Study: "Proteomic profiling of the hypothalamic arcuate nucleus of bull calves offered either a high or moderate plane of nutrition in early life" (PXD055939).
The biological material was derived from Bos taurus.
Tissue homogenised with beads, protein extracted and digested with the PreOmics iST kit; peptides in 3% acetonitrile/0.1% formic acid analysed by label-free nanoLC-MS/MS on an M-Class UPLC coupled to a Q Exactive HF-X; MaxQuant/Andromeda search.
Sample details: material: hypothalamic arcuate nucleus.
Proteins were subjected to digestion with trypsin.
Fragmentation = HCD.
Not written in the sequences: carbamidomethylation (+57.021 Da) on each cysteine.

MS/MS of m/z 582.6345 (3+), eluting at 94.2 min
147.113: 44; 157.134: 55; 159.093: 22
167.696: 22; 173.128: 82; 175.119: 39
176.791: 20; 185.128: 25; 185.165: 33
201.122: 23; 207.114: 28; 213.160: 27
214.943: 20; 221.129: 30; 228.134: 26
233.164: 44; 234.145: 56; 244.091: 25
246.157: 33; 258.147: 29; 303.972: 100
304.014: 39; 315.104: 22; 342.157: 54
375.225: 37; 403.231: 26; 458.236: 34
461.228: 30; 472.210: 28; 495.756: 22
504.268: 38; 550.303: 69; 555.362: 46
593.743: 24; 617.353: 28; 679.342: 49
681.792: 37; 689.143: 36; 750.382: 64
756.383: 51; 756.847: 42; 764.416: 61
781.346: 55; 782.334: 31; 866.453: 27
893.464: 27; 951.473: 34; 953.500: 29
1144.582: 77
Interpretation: LFGHFPGPEFLEVEK 0.99
Modified residues: none | Chemical formula: C85H120N18O22 | Matched intensity: 27% | Bonds covered: 8 of 14 | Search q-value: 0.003 | Source protein: Rho GTPase activating protein 12 (ARHGAP12, A0A3Q1M149) | Protein positions: 175-189 | Precursor neutral mass: 1744.882 Da | Order taken from the database: L1-F5, P6-G7, V13-E14
What each peak is:
y1: 147.113
a2: 233.164
y2-18: 258.147
FGH internal: 342.157
y3: 375.225
y8^2: 495.756
y4: 504.268
y5: 617.353
b7: 756.383
y6: 764.416
y7: 893.464
y10: 1144.582